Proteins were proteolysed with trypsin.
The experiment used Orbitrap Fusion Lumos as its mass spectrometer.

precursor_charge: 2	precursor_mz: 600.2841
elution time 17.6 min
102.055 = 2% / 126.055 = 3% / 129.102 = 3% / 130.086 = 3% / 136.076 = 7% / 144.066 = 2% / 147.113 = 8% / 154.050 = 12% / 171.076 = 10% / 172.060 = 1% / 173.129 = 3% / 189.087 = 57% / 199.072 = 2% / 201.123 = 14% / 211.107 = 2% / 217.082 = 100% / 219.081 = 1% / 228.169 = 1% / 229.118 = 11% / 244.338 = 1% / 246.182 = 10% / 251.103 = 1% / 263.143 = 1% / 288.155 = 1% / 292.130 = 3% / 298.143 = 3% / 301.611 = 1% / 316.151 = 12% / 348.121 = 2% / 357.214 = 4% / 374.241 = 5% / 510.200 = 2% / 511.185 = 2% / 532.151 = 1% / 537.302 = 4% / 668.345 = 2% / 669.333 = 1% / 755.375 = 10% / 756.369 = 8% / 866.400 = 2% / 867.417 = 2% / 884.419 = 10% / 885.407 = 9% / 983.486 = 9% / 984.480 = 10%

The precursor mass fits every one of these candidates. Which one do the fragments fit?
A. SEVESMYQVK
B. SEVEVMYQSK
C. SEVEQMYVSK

Answer: A, SEVESMYQVK.

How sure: very strong, 99%
Fragment annotation:
217.082 b2
189.087 a2
201.123 int. EV-CO
316.151 b3
229.118 int. EV
755.375 y6
884.419 y7
246.182 y2
983.486 y8
147.113 y1
136.076 imm. Y
374.241 y3
357.214 y3-NH3
537.302 y4
129.102 y1-H2O
130.086 y1-NH3
298.143 b3-H2O
292.130 int. YQ
866.400 y7-H2O
199.072 b2-H2O
102.055 imm. E
211.107 int. EV-H2O
510.200 int. SMYQ
668.345 y5
348.121 int. ESM
511.185 int. ESMY
219.081 int. SM
288.155 a3
228.169 y2-H2O